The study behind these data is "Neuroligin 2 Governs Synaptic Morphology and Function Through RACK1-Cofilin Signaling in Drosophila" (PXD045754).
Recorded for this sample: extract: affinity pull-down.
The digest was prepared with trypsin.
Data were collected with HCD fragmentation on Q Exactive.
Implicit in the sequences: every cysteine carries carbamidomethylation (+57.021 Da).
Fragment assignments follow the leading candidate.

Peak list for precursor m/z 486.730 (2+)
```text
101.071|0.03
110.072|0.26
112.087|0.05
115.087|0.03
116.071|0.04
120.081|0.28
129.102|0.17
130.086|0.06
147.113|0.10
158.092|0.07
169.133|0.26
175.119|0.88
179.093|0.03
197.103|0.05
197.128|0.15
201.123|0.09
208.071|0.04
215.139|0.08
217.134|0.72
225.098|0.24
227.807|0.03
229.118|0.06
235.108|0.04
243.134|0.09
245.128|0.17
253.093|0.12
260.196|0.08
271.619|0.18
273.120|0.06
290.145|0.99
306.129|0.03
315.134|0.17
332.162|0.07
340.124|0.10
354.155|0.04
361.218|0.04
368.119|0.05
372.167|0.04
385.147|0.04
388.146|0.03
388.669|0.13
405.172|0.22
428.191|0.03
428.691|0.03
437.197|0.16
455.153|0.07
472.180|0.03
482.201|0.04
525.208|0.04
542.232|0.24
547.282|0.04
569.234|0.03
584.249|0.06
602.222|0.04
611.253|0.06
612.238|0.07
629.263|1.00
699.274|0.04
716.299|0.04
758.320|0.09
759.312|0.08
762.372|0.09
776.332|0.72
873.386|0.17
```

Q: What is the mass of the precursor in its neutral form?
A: The neutral mass is 971.445 Da, from (m/z − 1.00728) × 2.

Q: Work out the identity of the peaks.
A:
m/z 175.119: y1
m/z 290.145: y2
m/z 405.172: y3
m/z 542.232: y4
m/z 271.619: y4²⁺
m/z 629.263: y5
m/z 315.134: y5²⁺
m/z 776.332: y6
m/z 388.669: y6²⁺
m/z 873.386: y7
m/z 437.197: y7²⁺
m/z 197.128: b2
m/z 158.092: y1-NH3
m/z 273.120: y2-NH3
m/z 388.146: y3-NH3
m/z 525.208: y4-NH3
m/z 611.253: y5-H2O
m/z 612.238: y5-NH3
m/z 306.129: y5-H2O²⁺
m/z 758.320: y6-H2O
m/z 759.312: y6-NH3
m/z 428.191: y7-H2O²⁺
m/z 169.133: a2
m/z 197.103: internal SH-CO
m/z 217.134: internal PF-CO
m/z 225.098: internal SH
m/z 235.108: internal FS
m/z 245.128: internal PF
m/z 253.093: internal HD
m/z 332.162: internal PFS
m/z 340.124: internal SHD
m/z 354.155: internal FSH-H2O
m/z 368.119: internal HDD
m/z 372.167: internal FSH
m/z 455.153: internal SHDD
m/z 584.249: internal PFSHD
m/z 699.274: internal PFSHDD
m/z 110.072: imm H
m/z 112.087: imm R-NH3
m/z 120.081: imm F
m/z 428.691: y7-H2O²⁺+i

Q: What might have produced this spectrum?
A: VPFSHDDR (0.99)

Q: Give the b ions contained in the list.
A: b2.

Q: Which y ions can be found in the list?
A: y1, y2, y3, y4, y5, y6 and y7.

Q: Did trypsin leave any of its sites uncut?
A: No.

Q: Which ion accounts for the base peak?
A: The ion y5 gives the peak at m/z 629.263; it corresponds to the last 5 residues (SHDDR), charge 1+.